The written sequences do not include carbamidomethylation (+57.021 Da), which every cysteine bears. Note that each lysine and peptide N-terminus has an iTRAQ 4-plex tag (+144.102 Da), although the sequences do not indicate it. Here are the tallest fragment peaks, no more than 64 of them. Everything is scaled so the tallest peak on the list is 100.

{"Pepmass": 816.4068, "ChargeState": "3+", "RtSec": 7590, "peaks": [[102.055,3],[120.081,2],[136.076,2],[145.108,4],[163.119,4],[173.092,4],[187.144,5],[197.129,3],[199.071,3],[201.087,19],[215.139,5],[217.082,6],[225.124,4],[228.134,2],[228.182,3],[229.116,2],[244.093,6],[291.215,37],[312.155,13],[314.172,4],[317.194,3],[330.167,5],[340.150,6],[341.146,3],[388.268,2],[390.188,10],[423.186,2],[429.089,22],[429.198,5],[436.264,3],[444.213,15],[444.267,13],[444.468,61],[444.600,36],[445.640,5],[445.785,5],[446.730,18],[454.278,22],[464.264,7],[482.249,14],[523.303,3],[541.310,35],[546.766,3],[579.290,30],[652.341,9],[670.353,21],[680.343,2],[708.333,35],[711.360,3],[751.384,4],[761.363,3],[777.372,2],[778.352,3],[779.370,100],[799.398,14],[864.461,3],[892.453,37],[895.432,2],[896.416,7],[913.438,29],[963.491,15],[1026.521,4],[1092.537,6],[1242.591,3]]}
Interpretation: TAFDEAIAELDTLNEESYK
How sure: 99%
Other contenders: nothing close
Modifications: only the fixed ones | Molecular formula: C102[13C]6H167N23[15N]2O39 | Error: -0.4 ppm | Matched intensity: 70% | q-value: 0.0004
Fragment matches:
779.37 b6
892.45 b7
291.22 y1
541.31 y3
708.33 b5
579.29 b4
913.44 y6
454.28 y2
670.35 y4
201.09 int(EA)
444.21 int(DTLN)
963.49 b8
799.40 y5
312.16 int(LDT-H2O)
652.34 y4-H2O
896.42 y6-NH3
464.26 b3
217.08 int(DT)
1092.54 b9
244.09 int(NE)
187.14 int(TL-CO)
330.17 int(LDT)
215.14 int(TL)
429.20 int(DEAI)
1026.52 y7
145.11 whole tag
314.17 int(EAI)
173.09 int(EA-CO)
102.06 imm E
1242.59 y9
199.07 int(DT-H2O)
317.19 b2
864.46 a7
761.36 b6-H2O
523.30 y3-H2O
197.13 int(TL-H2O)
436.26 a3
136.08 imm Y
228.13 int(LN)
120.08 imm F
895.43 y6-H2O

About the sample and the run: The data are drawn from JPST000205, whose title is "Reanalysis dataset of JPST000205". The sample is from Homo sapiens. The sample: strain: HCT116; material: cells; health: colorectal cancer; itraq mix: metastatic clone (116, 117) vs non-metastatic parent clone (114, 115). The enzyme used for digestion was trypsin. The instrument was LTQ Orbitrap Velos.